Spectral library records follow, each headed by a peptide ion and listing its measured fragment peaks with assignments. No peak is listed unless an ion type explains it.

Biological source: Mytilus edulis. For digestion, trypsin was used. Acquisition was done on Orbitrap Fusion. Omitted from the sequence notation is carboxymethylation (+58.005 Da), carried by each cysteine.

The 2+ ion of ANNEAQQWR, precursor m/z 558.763
158.094 [6] = a2
169.061 [27] = b2-NH3
175.119 [28] = y1
186.088 [31] = b2
216.099 [7] = NE-CO internal
226.083 [12] = NE-H2O internal
229.093 [7] = NN internal
244.095 [17] = NE internal
283.103 [12] = b3-NH3
300.131 [9] = b3
315.132 [6] = NEA internal
344.174 [7] = y2-NH3
361.200 [32] = y2
412.149 [9] = b4-NH3
429.173 [7] = b4
472.235 [8] = y3-NH3
489.260 [29] = y3
599.311 [7] = y4-H2O
600.291 [12] = y4-NH3
617.319 [57] = y4
688.357 [100] = y5
817.398 [41] = y6
931.442 [60] = y7
ID confidence: 99%

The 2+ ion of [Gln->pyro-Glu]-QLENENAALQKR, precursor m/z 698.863
175.120 [45] = y1
197.130 [24] = a2
225.125 [21] = b2
226.083 [24] = EN-H2O internal
244.095 [35] = EN internal
303.216 [23] = y2
431.281 [33] = y3
522.286 [23] = y9^2
544.364 [52] = y4
615.399 [84] = y5
686.438 [72] = y6
690.363 [43] = p-NH3^2
782.338 [43] = b7
800.480 [100] = y7
929.520 [42] = y8
1043.574 [23] = y9
ID confidence: 99%

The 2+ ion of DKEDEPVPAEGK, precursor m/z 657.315
129.103 [23] = y1-H2O
204.135 [25] = y2
226.119 [24] = b2-H2O
244.131 [16] = b2
315.167 [10] = y3-H2O
355.164 [15] = b3-H2O
373.173 [17] = b3
483.261 [12] = y5-H2O
488.203 [12] = b4
501.270 [100] = y5
697.393 [32] = y7
813.371 [19] = b7
941.462 [26] = y9
1070.507 [29] = y10
ID confidence: 99%